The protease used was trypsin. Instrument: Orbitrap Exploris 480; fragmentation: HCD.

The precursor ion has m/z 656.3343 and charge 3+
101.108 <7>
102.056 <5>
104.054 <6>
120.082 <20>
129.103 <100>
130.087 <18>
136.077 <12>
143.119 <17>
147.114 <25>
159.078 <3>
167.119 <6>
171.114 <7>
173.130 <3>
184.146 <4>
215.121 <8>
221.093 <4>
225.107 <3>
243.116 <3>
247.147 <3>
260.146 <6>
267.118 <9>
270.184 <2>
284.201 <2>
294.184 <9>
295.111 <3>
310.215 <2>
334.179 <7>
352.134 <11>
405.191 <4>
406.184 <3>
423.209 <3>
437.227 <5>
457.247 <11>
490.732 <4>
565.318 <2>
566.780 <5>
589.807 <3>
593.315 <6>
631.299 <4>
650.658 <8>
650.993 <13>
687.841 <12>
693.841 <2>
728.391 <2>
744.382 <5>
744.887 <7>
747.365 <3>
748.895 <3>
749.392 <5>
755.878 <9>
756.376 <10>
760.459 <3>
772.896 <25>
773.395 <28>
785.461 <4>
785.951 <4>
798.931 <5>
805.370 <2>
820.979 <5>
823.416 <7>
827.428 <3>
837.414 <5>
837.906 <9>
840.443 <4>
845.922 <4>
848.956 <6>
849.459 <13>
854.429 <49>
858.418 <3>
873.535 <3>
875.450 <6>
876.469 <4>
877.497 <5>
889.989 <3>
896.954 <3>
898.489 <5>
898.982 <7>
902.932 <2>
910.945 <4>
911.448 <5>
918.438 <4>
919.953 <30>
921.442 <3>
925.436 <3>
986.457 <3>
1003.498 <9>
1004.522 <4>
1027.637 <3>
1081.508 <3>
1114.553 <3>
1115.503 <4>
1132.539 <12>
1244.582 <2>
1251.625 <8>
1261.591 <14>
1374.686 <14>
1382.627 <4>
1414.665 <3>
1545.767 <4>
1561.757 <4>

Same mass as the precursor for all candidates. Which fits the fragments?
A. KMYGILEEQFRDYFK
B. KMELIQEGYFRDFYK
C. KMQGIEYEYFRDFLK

A - KMYGILEEQFRDYFK.

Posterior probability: 99%
Assigned peaks:
101.108  a1
102.056  E immonium
104.054  M immonium
120.082  F immonium
129.103  y1-18
130.087  y1-17
136.077  Y immonium
143.119  int(GI-28)
147.114  y1
171.114  int(GI)
221.093  int(YG)
243.116  b2-17
260.146  b2
267.118  int(MY-28)
284.201  int(GIL)
294.184  y2
295.111  int(MY)
334.179  int(YGI)
352.134  int(MYG)
405.191  b3-18
406.184  b3-17
423.209  b3
457.247  y3
565.318  a5
566.780  y8^2
593.315  b5
631.299  y9^2
650.658  p-17^3
650.993  p-17^3 13C
687.841  y10^2
728.391  y5
744.382  y11^2
744.887  y11^2 13C
747.365  b12-17^2
755.878  b12^2
756.376  b12^2 13C
772.896  y12^2
773.395  y12^2 13C
837.414  b13^2
845.922  y13-17^2
854.429  y13^2
858.418  y6-17
875.450  y6
910.945  b14^2
911.448  y14-17^2
919.953  y14^2
1003.498  y7
1114.553  y8-18
1115.503  y8-17
1132.539  y8
1244.582  y9-17
1261.591  y9
1374.686  y10